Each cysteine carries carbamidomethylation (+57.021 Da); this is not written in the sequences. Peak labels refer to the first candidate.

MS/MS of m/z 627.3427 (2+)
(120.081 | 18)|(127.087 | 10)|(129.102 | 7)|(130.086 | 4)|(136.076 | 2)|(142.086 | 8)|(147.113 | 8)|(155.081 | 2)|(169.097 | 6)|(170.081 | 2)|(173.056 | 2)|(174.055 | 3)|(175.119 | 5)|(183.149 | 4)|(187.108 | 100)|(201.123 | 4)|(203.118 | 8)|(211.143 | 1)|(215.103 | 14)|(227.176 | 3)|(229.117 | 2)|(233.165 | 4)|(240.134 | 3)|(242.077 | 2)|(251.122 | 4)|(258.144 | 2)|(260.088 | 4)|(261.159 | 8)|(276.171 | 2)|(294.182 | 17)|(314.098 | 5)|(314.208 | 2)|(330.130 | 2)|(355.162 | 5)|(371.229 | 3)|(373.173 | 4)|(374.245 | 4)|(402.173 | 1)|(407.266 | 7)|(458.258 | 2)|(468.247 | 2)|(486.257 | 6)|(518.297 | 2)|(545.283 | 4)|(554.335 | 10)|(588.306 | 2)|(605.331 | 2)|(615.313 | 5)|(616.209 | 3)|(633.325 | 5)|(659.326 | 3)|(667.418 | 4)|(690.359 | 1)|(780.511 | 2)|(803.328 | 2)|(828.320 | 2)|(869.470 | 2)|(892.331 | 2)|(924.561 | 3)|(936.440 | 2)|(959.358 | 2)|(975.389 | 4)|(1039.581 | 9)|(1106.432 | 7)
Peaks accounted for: 120.081 imm(F), 129.102 y1-18, 130.086 y1-17, 147.113 y1, 173.056 internal DG, 187.108 a2, 201.123 internal SL, 215.103 b2, 227.176 internal LL, 233.165 internal LF-28, 240.134 internal GSL-18, 242.077 internal DGS-18, 258.144 internal GSL, 260.088 internal DGS, 261.159 internal LF, 276.171 y2-18, 294.182 y2, 314.208 internal SLL, 330.130 b3, 371.229 internal GSLL, 373.173 internal DGSL, 374.245 internal LLF, 407.266 y3, 554.335 y4, 667.418 y5, 924.561 y8, 1039.581 y9
Possible sequences:
1. DVDGSLLFIFK - 0.99
Precursor error: +0.4 ppm
Explained intensity: 66%
Source protein: Motile sperm domain-containing protein 2-like (LOC118281058, A0A2H1WZP6)
Protein positions: 92-102
Precursor neutral mass: 1252.671 Da
Order not shown by the fragments: D1-V2, G4-L6

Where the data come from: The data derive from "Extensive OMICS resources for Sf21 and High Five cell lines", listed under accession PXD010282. The study covers Spodoptera frugiperda and Trichoplusia ni. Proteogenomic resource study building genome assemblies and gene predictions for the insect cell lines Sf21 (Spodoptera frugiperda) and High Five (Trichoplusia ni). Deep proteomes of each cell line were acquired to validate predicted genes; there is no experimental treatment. Recorded for this sample: strain: Sf21; material: cells; extract: tryptic peptides, high pH reversed-phase prefractionated; method: MaxQuant Andromeda peak list, HCD FTMS. Digested with trypsin. Charge deconvolution was applied to those fragments whose charge was readable.